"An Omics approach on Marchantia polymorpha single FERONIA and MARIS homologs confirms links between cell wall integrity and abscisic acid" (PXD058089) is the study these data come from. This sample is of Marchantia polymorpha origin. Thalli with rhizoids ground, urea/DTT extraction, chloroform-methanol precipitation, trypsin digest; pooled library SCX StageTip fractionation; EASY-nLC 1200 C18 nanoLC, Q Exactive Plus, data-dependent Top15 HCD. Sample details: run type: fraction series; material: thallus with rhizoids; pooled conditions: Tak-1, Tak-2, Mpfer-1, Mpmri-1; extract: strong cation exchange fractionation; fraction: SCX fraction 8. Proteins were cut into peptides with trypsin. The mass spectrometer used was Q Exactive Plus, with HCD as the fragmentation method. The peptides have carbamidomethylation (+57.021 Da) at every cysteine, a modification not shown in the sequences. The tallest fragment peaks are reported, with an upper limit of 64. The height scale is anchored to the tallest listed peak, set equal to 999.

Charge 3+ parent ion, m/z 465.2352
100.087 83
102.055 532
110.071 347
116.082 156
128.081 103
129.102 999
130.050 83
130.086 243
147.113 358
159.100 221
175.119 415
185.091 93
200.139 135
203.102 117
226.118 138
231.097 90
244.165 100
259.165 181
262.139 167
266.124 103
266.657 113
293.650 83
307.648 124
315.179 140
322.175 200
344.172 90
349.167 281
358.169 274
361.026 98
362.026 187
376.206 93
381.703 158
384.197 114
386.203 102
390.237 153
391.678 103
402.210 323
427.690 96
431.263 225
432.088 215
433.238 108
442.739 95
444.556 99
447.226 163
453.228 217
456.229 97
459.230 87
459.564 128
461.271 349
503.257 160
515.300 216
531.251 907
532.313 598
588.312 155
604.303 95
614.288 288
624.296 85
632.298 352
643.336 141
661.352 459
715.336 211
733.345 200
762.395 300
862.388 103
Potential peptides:
1) RSASETTEAAKDK, probability 99%
Mods: none | Calculated mass: 1392.6845 Da | Error: -0.5 ppm | Explained intensity: 66% | Bond coverage: 10 of 12 | Protein: Uncharacterized protein (Mp_5g09040, A0AAF6BGG7) | Location: 73-85 | Organism: Marchantia polymorpha | Neutral mass: 1392.684 Da
Interpreted peaks:
imm(E)	102.055
y1-H2O	129.102
y1-NH3	130.086
y1	147.113
int(TT-H2O)	185.091
int(AK)	200.139
int(TT)	203.102
int(ET)	231.097
y2	262.139
y5++	266.657
b6-H2O++	307.648
b3	315.179
y6-H2O++	322.175
b7-H2O++	358.169
y7++	381.703
b4-H2O	384.197
int(AAKD)	386.203
y3	390.237
b4	402.210
precursor-H2O+++	459.230
precursor-NH3+++	459.564
y4	461.271
a5	503.257
b5	531.251
y5	532.313
a6	604.303
b6-H2O	614.288
b12++	624.296
b6	632.298
y6-H2O	643.336
y6	661.352
b7-H2O	715.336
b7	733.345
y7	762.395
b8	862.388